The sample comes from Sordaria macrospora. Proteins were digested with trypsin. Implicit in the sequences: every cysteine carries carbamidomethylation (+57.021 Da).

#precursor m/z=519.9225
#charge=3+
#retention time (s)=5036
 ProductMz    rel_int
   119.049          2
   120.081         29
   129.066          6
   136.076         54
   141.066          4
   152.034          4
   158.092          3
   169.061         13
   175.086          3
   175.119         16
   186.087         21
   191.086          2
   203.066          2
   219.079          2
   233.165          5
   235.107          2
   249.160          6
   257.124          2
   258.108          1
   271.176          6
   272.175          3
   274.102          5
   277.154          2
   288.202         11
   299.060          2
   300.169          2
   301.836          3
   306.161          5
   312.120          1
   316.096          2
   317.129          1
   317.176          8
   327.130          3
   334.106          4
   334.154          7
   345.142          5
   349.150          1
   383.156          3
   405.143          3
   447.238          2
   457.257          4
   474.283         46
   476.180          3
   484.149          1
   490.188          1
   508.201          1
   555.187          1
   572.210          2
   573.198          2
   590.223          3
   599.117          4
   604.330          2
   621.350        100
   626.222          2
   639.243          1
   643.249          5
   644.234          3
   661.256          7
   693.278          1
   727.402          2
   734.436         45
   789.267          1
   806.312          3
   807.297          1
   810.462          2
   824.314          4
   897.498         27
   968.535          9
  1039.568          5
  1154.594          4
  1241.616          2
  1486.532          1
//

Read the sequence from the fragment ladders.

The precursor's neutral mass is 1556.746 Da, given m/z 519.9225 and charge 3+.

Start at 19.018 (water plus a proton) and follow the y series from the C-terminus:
y1 175.119: +156.101 = R
y2 288.202: +113.083 = L/I
y3 474.283: +186.081 = W
y4 621.350: +147.067 = F
y5 734.436: +113.086 = L/I
y6 897.498: +163.062 = Y
y7 968.535: +71.037 = A
y8 1039.568: +71.033 = A
y9 1154.594: +115.026 = D
y10 1241.616: +87.022 = S
What remains between the final y ion and the whole peptide (MH+)? 316.14 = perhaps C(+57.02) + R (order unknown)

From a start of one proton (1.007), the b ions read from the N-terminal end:
b2 186.087: +185.080 = perhaps A + N, or G + Q (order unknown)
b3 317.129: +131.042 = M
b(n) 590.223: +273.094 = perhaps S + W (order unknown)
b(n) 661.256: +71.033 = A
b(n) 824.314: +163.058 = Y

So far the sequence reads {185.080}MSDAAYLFWLR, with masses in place of the unread parts. L stands for leucine or isoleucine, which have the same mass.

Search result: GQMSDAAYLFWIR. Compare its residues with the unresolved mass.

The gap of 185.080 is GQ, calculated 185.080.
Whole peptide: calculated 1556.745 Da, measured 1556.746.

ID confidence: 0.99
Explained peaks: immonium F 120.081; immonium Y 136.076; a_2 158.092; b_2-NH3 169.061; y_1 175.119; b_2 186.087; MS-CO internal 191.086; SD internal 203.066; MS internal 219.079; AY internal 235.107; YL-CO internal 249.160; DAA internal 258.108; y_2-NH3 271.176; WI-CO internal 272.175; SDA internal 274.102; YL internal 277.154; y_2 288.202; WI internal 300.169; FW-CO internal 306.161; MSD-H2O internal 316.096; b_3 317.129; MSD internal 334.106; FW internal 334.154; SDAA internal 345.142; MSDA internal 405.143; LFW internal 447.238; y_3-NH3 457.257; y_3 474.283; b_6-H2O 572.210; b_6-NH3 573.198; b_6 590.223; y_4-NH3 604.330; y_4 621.350; b_7-H2O 643.249; b_7-NH3 644.234; b_7 661.256; y_5 734.436; b_8-H2O 806.312; b_8-NH3 807.297; b_8 824.314; y_6 897.498; y_7 968.535; y_8 1039.568; y_9 1154.594; y_10 1241.616